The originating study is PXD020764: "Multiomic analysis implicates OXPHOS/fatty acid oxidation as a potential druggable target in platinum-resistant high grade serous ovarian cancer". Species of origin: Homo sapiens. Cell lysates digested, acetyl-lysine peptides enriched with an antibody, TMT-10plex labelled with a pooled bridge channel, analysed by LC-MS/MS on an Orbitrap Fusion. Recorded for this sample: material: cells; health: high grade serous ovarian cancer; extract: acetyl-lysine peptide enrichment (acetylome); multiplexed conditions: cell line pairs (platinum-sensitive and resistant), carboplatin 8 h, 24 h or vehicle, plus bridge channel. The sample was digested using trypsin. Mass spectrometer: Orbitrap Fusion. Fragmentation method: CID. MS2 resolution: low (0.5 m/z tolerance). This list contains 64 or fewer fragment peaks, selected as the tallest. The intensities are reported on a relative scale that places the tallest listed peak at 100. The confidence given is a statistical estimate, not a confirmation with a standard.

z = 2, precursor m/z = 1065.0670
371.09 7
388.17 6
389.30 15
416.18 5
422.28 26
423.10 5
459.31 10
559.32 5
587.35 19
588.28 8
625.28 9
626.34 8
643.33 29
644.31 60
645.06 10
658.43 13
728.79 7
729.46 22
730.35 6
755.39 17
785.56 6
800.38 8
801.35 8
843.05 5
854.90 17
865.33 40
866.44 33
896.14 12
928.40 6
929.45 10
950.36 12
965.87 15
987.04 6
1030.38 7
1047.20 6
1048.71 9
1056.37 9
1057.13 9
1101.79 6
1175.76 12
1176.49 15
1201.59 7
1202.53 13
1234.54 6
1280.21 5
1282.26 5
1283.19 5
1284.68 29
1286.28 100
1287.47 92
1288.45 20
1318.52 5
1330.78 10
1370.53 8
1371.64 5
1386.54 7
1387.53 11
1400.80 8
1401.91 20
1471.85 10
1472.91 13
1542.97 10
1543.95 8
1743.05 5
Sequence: (tmt)-SAAQAAAQTNSNAAGK(ac)QLR 0.90
Formula: C84[13C]4H150N29[15N]O31
Calculated mass: 2128.1188 Da
Error: +0.3 ppm
Matched intensity: 22%
Backbone bonds with an ion: 10 of 18
Organism: Homo sapiens
Precursor neutral mass: 2128.119 Da
Peak labels:
b2 388.17
y3 416.18
b3 459.31
a4 559.32
b4 587.35
b4 M+1 588.28
y5-H2O 625.28
y5 643.33
b5 658.43
b6 729.46
b6 M+1 730.35
y7 785.56
b7 800.38
b8 928.40
precursor-H2O++ 1056.37
y11 1201.59
y13 1400.80
y14 1471.85
y15 1542.97
y15 M+1 1543.95